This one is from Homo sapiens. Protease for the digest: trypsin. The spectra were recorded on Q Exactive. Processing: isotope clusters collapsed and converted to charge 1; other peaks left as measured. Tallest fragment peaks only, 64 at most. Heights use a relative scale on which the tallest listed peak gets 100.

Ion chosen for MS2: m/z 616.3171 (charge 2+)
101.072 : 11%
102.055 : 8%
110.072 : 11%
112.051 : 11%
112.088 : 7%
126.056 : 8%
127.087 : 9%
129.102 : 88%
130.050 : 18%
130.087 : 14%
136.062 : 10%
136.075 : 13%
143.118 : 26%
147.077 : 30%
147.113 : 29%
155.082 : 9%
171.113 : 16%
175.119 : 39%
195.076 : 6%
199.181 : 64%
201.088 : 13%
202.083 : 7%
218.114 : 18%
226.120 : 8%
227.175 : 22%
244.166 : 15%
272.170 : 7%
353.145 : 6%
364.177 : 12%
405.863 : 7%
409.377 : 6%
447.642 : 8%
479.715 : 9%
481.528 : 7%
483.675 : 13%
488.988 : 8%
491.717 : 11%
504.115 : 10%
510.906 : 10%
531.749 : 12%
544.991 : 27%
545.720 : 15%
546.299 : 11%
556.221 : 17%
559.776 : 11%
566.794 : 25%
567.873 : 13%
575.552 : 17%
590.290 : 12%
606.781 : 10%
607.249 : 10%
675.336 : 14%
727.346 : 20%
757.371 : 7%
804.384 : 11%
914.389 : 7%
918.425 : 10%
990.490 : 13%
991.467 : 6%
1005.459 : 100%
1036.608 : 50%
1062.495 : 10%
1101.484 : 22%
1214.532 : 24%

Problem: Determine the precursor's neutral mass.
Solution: 1230.620 Da. Working: subtract the proton mass 1.00728 from the m/z, then multiply by 2.

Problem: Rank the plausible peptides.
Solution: LLSNEEEKNR
Probability: 99%
Competing matches: n/a

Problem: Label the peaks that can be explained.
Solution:
102.055	imm. E
112.088	imm. R-NH3
175.119	y1
199.181	a2
227.175	b2
546.299	y4
559.776	y9++
675.336	y5
804.384	y6
918.425	y7
1005.459	y8

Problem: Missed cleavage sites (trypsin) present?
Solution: After K8; 1 in total.